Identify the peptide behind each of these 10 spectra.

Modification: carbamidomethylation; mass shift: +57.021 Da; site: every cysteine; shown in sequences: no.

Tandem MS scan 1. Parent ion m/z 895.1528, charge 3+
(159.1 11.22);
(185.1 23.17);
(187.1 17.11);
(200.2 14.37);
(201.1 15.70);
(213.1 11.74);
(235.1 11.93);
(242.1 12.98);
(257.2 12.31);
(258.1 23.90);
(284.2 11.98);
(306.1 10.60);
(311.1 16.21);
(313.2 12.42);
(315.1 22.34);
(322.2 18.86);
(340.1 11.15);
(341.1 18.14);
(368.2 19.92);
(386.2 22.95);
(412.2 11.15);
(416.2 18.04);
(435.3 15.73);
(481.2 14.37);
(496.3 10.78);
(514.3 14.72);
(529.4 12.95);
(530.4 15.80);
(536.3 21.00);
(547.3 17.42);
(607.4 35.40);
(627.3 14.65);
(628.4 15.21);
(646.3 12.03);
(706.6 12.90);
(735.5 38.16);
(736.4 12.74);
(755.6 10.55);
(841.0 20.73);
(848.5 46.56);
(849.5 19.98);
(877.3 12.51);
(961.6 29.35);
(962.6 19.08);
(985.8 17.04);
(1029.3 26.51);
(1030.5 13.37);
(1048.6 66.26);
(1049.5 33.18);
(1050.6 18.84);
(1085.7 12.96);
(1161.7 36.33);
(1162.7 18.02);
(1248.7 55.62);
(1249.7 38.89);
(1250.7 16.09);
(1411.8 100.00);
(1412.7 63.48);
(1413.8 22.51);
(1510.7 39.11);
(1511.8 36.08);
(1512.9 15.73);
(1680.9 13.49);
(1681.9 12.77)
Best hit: GAAGEQLSFAAGLVYSLSLLQATLHR(+10)
Match confidence: 99%
Precursor mass error: -0.1 ppm
Organism: Homo sapiens
Observed mass: 2682.437 Da
Stretches of unproven order: G1-A3, F9-A11, G12-L13
Fragment ions: 185.1 is y1 +R(+10); 322.2 is y2 +H; 435.3 is y3 +L; 536.3 is y4 +T; 607.4 is y5 +A; 735.5 is y6 +Q; 848.5 is y7 +L; 961.6 is y8 +L; 481.2 is y8²⁺; 1048.6 is y9 +S; 1161.7 is y10 +L; 1248.7 is y11 +S; 1411.8 is y12 +Y; 706.6 is y12²⁺; 1510.7 is y13 +V; 1680.9 is y15 +GL; 841.0 is y15²⁺; 985.8 is y18²⁺ +FAA; 1029.3 is y19²⁺ +S; 1085.7 is y20²⁺ +L; 200.2 is b3 +GAA; 257.2 is b4 +G; 386.2 is b5 +E; 514.3 is b6 +Q; 627.3 is b7 +L; 496.3 is b6-H2O; 368.2 is b5-H2O or y6²⁺; 736.4 is y6 13C; 849.5 is y7 13C; 962.6 is y8 13C; 1049.5 is y9 13C; 1162.7 is y10 13C; 1249.7 is y11 13C; 1412.7 is y12 13C; 1511.8 is y13 13C; 1681.9 is y15 13C

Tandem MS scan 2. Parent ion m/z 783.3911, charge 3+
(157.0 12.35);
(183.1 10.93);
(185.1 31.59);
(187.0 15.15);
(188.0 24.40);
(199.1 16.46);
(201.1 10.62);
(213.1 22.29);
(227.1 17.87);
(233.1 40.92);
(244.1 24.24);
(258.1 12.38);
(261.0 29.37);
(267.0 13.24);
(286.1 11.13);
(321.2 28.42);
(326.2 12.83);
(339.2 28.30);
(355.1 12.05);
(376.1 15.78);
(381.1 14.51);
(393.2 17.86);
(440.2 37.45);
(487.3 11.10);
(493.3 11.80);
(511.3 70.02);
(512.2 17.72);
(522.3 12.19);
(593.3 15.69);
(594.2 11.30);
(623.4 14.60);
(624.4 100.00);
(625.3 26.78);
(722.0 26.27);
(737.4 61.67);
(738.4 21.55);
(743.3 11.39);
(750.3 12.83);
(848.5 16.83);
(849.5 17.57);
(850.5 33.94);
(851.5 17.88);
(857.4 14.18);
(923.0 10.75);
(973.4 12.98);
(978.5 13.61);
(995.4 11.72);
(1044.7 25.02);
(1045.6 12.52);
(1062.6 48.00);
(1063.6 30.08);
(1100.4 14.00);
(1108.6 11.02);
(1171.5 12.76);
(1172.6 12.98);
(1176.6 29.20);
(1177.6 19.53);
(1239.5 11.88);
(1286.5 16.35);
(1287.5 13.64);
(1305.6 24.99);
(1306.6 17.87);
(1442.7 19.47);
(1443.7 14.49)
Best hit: MEDQFAALHENPDIIIATPGR(+10)
Match confidence: 99%
Precursor mass error: +0.4 ppm
Organism: Homo sapiens
Observed mass: 2347.151 Da
Stretches of unproven order: M1-E2, A6-L8, P12-D13, P19-G20
Fragment ions: 185.1 is y1 +R(+10); 339.2 is y3 +PG; 440.2 is y4 +T; 511.3 is y5 +A; 624.4 is y6 +I; 737.4 is y7 +I; 850.5 is y8 +I; 1062.6 is y10 +PD; 1176.6 is y11 +N; 1305.6 is y12 +E; 1442.7 is y13 +H; 722.0 is y13²⁺; 849.5 is y16²⁺ +AAL; 923.0 is y17²⁺ +F; 1044.7 is y19²⁺ +DQ; 261.0 is b2 +ME; 376.1 is b3 +D; 522.3 is b9²⁺; 1172.6 is b10 +E; 1286.5 is b11 +N; 321.2 is y3-H2O; 493.3 is y5-H2O; 233.1 is a2; 512.2 is y5 13C; 625.3 is y6 13C; 738.4 is y7 13C; 851.5 is y8 13C; 1063.6 is y10 13C; 1177.6 is y11 13C; 1287.5 is b11 13C; 1306.6 is y12 13C; 1443.7 is y13 13C

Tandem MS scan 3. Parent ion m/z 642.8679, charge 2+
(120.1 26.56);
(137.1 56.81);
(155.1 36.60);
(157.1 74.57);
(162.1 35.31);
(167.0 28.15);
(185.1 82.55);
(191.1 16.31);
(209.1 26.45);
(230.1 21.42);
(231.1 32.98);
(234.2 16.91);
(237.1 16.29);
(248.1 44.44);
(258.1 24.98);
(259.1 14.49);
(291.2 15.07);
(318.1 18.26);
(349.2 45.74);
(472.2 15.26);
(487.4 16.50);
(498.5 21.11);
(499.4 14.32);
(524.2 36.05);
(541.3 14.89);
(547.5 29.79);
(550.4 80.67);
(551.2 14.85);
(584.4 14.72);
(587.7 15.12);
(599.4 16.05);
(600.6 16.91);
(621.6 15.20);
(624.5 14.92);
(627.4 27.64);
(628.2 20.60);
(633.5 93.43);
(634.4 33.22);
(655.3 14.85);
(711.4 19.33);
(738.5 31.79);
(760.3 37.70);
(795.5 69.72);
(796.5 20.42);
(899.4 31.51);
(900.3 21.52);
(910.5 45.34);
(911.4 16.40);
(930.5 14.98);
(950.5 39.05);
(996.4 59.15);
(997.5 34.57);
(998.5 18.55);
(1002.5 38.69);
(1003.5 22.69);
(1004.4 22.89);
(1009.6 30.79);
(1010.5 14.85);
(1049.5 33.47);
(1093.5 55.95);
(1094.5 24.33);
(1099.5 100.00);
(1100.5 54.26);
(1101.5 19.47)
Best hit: QFVDGPPGPVK(+8)K(+8)
Match confidence: 99%
Precursor mass error: +0.3 ppm
Organism: Homo sapiens
Observed mass: 1283.721 Da
Stretches of unproven order: Q1-F2, P6-G8, P9-V10
Fragment ions: 155.1 is y1 +K(+8); 291.2 is y2 +K(+8); 487.4 is y4 +PV; 738.5 is y7 +PPG; 795.5 is y8 +G; 910.5 is y9 +D; 1009.6 is y10 +V; 547.5 is b5; 137.1 is y1-H2O; 258.1 is b2-H2O; 472.2 is b4-H2O; 627.4 is b6-NH3; 248.1 is a2; 633.5 is precursor-H2O²⁺; 120.1 is F immonium; 796.5 is y8 13C; 911.4 is y9 13C; 1010.5 is y10 13C

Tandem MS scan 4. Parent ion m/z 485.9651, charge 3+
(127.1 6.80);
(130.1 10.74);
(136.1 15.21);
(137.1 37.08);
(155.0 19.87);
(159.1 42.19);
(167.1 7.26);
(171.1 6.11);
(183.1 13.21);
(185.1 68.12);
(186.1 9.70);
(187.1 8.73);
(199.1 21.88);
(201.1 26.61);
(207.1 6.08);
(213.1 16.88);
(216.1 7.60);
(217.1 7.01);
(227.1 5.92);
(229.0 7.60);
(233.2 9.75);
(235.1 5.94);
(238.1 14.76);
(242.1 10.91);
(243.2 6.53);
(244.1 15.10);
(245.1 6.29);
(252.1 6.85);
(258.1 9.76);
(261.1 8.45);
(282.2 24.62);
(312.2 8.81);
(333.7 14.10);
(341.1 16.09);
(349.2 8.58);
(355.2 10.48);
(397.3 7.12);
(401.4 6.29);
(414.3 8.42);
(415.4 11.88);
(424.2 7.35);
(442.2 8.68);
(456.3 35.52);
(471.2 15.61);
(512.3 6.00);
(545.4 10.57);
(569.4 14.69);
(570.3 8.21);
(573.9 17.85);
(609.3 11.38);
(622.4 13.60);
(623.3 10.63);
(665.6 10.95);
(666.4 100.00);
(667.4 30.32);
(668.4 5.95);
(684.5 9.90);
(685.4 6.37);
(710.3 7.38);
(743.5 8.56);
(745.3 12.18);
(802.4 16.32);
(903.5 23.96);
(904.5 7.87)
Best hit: LVPGWTK(+8)PITIGR(+10)
Match confidence: 99%
Precursor mass error: +0.4 ppm
Organism: Homo sapiens
Observed mass: 1454.873 Da
Stretches of unproven order: L1-V2
Fragment ions: 185.1 is y1 +R(+10); 242.1 is y2 +G; 355.2 is y3 +I; 456.3 is y4 +T; 569.4 is y5 +I; 666.4 is y6 +P; 333.7 is y6²⁺; 802.4 is y7 +K(+8); 903.5 is y8 +T; 545.4 is y9²⁺ +W; 573.9 is y10²⁺ +G; 622.4 is y11²⁺ +P; 213.1 is b2 +LV; 167.1 is y1-H2O; 349.2 is b4-H2O; 282.2 is a3; 159.1 is W immonium; 667.4 is y6 13C; 904.5 is y8 13C

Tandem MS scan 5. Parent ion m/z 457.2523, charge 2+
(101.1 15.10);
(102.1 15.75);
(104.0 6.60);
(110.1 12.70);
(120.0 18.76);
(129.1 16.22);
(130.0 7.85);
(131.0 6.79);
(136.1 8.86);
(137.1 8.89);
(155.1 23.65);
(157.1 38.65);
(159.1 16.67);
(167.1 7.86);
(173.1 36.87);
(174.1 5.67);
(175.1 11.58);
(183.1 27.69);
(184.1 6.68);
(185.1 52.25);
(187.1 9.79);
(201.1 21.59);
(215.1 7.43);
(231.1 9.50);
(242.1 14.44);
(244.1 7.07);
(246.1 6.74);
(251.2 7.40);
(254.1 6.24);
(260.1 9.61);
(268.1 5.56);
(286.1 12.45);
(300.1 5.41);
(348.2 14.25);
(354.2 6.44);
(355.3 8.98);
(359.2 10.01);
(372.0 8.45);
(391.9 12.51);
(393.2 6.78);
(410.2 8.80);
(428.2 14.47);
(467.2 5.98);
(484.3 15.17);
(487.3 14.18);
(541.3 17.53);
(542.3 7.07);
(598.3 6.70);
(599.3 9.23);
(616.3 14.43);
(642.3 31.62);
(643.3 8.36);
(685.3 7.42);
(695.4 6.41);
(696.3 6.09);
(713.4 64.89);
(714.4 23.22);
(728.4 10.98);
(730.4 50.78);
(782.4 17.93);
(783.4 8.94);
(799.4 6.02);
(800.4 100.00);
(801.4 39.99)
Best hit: ISSVPGTSR(+10)
Match confidence: 85%
Alternative assignments: NEKNRPR (5%)
Precursor mass error: -0.4 ppm
Organism: Homo sapiens
Observed mass: 912.490 Da
Stretches of unproven order: S3-P5
Fragment ions, assuming the first: 185.1 is y1 +R(+10); 713.4 is y7; 800.4 is y8 +S; 201.1 is b2 +IS; 484.3 is b5 +SVP; 541.3 is b6 +G; 642.3 is b7 +T; 167.1 is y1-H2O; 254.1 is y2-H2O; 695.4 is y7-H2O; 782.4 is y8-H2O; 183.1 is b2-H2O; 467.2 is b5-NH3; 173.1 is a2; 260.1 is a3; 359.2 is a4; 542.3 is b6 13C; 643.3 is b7 13C; 714.4 is y7 13C; 801.4 is y8 13C

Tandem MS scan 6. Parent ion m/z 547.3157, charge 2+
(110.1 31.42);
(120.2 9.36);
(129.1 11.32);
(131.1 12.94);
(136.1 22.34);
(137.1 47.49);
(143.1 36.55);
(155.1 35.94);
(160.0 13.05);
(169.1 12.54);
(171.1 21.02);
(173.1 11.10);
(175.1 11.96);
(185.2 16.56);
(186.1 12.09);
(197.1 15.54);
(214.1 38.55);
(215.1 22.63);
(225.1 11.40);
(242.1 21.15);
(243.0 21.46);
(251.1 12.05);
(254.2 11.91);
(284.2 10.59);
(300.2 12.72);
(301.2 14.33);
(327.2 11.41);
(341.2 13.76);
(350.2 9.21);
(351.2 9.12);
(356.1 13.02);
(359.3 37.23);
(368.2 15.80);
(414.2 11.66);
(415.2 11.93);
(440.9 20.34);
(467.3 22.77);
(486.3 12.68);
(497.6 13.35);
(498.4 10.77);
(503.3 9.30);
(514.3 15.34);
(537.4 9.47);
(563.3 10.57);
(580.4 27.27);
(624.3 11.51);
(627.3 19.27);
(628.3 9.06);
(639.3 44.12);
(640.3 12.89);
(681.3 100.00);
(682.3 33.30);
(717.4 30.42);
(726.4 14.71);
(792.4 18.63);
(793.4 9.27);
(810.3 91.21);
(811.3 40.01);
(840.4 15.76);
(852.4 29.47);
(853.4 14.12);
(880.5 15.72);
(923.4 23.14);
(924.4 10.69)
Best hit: VNYHLVNVK(+8)
Match confidence: 99%
Precursor mass error: -0.3 ppm
Organism: Homo sapiens
Observed mass: 1092.617 Da
Stretches of unproven order: V1-N2
Fragment ions: 155.1 is y1 +K(+8); 254.2 is y2 +V; 368.2 is y3 +N; 467.3 is y4 +V; 580.4 is y5 +L; 717.4 is y6 +H; 359.3 is y6²⁺; 880.5 is y7 +Y; 440.9 is y7²⁺; 214.1 is b2 +VN; 514.3 is b4 +YH; 627.3 is b5 +L; 726.4 is b6 +V; 840.4 is b7 +N; 137.1 is y1-H2O; 350.2 is y3-H2O; 197.1 is b2-NH3; 486.3 is a4; 110.1 is H immonium; 136.1 is Y immonium; 628.3 is b5 13C

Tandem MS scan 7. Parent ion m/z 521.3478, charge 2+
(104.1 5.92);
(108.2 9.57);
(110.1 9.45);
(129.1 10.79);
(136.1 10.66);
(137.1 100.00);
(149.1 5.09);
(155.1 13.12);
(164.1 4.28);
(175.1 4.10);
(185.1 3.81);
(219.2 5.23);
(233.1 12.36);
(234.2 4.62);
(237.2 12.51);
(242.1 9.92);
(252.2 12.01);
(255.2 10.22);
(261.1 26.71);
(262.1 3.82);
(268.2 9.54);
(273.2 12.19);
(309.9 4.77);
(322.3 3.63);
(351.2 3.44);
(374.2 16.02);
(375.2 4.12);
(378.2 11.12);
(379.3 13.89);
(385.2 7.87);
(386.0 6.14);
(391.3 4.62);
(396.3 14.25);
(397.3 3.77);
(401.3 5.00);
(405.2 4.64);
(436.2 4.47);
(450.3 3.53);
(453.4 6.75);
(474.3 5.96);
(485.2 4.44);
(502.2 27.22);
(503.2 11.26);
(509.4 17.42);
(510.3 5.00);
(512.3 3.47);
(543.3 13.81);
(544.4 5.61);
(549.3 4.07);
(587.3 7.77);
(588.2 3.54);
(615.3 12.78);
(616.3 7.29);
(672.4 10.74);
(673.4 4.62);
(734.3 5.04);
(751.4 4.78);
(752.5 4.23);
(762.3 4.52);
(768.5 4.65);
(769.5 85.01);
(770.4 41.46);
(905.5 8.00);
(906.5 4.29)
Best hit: K(+8)K(+8)PYIQLK(+8)
Match confidence: 99%
Precursor mass error: +0.2 ppm
Organism: Homo sapiens
Observed mass: 1040.681 Da
Stretches of unproven order: none
Fragment ions: 155.1 is y1 +K(+8); 268.2 is y2 +L; 396.3 is y3 +Q; 509.4 is y4 +I; 672.4 is y5 +Y; 769.5 is y6 +P; 385.2 is y6²⁺; 905.5 is y7 +K(+8); 453.4 is y7²⁺; 273.2 is b2 +K(+8)K(+8); 137.1 is y1-H2O; 378.2 is y3-H2O; 255.2 is b2-H2O; 512.3 is precursor-H2O²⁺; 136.1 is Y immonium; 397.3 is y3 13C; 510.3 is y4 13C; 673.4 is y5 13C; 770.4 is y6 13C; 906.5 is y7 13C

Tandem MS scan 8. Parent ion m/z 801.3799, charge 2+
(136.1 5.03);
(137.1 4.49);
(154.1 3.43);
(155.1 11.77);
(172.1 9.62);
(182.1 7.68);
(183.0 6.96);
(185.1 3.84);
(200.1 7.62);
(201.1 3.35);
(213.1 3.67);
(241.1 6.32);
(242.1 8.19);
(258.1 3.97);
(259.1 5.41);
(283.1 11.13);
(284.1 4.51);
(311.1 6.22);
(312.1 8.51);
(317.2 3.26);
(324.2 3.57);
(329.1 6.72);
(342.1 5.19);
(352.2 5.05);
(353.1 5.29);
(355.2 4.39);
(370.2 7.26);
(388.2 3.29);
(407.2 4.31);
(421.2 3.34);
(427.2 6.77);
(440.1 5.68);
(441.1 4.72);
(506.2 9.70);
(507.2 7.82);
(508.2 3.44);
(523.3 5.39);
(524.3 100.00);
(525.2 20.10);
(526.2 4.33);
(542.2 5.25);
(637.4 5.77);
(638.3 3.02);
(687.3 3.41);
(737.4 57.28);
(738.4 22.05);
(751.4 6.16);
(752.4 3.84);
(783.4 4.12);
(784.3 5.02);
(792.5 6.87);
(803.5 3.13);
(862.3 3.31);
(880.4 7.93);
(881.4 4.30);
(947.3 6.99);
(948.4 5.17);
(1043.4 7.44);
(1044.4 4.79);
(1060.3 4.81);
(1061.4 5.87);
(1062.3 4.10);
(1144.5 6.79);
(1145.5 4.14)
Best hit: QAEETYENIPGQSK(+8)
Match confidence: 99%
Precursor mass error: -0.5 ppm
Organism: Homo sapiens
Observed mass: 1600.745 Da
Stretches of unproven order: none
Fragment ions: 155.1 is y1 +K(+8); 242.1 is y2 +S; 370.2 is y3 +Q; 427.2 is y4 +G; 524.3 is y5 +P; 637.4 is y6 +I; 751.4 is y7 +N; 880.4 is y8 +E; 1043.4 is y9 +Y; 1144.5 is y10 +T; 737.4 is y13²⁺ +AEE; 200.1 is b2 +QA; 329.1 is b3 +E; 352.2 is y3-H2O; 353.1 is y3-NH3; 506.2 is y5-H2O; 862.3 is y8-H2O; 182.1 is b2-H2O; 311.1 is b3-H2O; 312.1 is b3-NH3; 440.1 is b4-H2O; 542.2 is b5-NH3; 947.3 is b8-H2O; 1060.3 is b9-H2O; 1061.4 is b9-NH3; 172.1 is a2; 136.1 is Y immonium; 525.2 is y5 13C; 638.3 is y6 13C; 752.4 is y7 13C; 881.4 is y8 13C; 1044.4 is y9 13C; 1062.3 is b9-NH3 13C; 1145.5 is y10 13C

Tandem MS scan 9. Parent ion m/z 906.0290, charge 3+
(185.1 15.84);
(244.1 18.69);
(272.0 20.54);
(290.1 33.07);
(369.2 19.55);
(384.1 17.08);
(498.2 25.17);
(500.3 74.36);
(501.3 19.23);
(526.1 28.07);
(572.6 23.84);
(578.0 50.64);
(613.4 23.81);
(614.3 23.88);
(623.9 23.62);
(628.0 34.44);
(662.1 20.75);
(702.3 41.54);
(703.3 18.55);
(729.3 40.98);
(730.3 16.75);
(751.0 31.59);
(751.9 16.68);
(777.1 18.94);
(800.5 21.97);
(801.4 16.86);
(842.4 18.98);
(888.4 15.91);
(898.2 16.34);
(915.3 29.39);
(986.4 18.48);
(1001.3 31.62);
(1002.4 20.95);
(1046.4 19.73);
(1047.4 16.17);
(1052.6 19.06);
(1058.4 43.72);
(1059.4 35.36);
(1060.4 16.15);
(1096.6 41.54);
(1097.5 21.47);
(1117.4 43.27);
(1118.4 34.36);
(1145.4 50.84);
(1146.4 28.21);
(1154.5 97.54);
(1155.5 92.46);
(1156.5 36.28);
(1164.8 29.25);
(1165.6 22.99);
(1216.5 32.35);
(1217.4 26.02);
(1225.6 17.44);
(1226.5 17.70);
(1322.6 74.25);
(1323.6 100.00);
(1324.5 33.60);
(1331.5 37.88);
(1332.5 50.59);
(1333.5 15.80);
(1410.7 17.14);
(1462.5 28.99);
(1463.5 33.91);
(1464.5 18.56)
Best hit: SSDVHSSGSSDAHMDASGPSDSDMPSR(+10)
Match confidence: 99%
Precursor mass error: +0.1 ppm
Organism: Homo sapiens
Observed mass: 2715.065 Da
Stretches of unproven order: S1-D3, S7-D11, P19-D21, S22-D23, P25-S26
Fragment ions: 185.1 is y1 +R(+10); 369.2 is y3 +PS; 500.3 is y4 +M; 702.3 is y6 +SD; 1001.3 is y9 +PSD; 1058.4 is y10 +G; 1145.4 is y11 +S; 1216.5 is y12 +A; 1331.5 is y13 +D; 1462.5 is y14 +M; 800.5 is y15²⁺ +H; 1052.6 is y21²⁺; 1164.8 is y23²⁺ +HS; 290.1 is b3 +SSD; 526.1 is b5 +VH; 1046.4 is b11; 1117.4 is b12 +A; 628.0 is b13²⁺ +H; 751.0 is b15²⁺ +MD; 572.6 is b18³⁺ +ASG; 498.2 is a5; 729.3 is a8; 272.0 is y2 or b3-H2O; 501.3 is y4 13C; 703.3 is y6 13C; 1002.4 is y9 13C; 1047.4 is b11 13C; 1059.4 is y10 13C; 1118.4 is b12 13C; 1146.4 is y11 13C; 1217.4 is y12 13C

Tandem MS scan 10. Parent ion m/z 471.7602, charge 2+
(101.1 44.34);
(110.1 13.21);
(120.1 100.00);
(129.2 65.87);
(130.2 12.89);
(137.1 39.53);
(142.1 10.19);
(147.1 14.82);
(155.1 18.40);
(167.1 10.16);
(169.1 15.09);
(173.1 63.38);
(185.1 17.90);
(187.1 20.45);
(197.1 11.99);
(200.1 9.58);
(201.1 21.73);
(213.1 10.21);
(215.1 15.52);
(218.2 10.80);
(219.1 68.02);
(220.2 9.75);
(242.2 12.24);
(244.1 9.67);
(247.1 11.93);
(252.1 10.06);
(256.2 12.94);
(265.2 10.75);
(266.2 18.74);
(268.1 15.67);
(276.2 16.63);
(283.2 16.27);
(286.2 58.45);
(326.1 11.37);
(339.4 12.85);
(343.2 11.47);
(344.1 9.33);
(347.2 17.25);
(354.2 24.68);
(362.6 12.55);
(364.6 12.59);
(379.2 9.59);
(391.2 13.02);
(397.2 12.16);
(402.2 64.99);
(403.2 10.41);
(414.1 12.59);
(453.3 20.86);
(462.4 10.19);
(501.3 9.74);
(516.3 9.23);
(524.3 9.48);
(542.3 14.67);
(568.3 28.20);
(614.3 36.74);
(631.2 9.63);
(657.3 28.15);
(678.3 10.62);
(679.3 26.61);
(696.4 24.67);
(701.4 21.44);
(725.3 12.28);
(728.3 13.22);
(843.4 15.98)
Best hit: VFQDVAQK(+8)
Match confidence: 99%
Precursor mass error: -0.4 ppm
Observed mass: 941.506 Da
Stretches of unproven order: none
Fragment ions: 155.1 is y1 +K(+8); 283.2 is y2 +Q; 354.2 is y3 +A; 453.3 is y4 +V; 568.3 is y5 +D; 696.4 is y6 +Q; 843.4 is y7 +F; 247.1 is b2 +VF; 137.1 is y1-H2O; 265.2 is y2-H2O; 266.2 is y2-NH3; 679.3 is y6-NH3; 219.1 is a2; 347.2 is a3; 120.1 is F immonium

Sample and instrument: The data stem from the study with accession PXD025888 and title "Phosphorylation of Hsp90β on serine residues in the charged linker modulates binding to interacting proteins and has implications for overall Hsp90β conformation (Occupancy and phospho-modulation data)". The sample was taken from Homo sapiens. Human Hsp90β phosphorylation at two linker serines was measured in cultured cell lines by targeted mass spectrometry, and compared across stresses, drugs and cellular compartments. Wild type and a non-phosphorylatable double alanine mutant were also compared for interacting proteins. Run on Orbitrap Fusion. Fragment masses are of low resolution, good to about 0.5 m/z.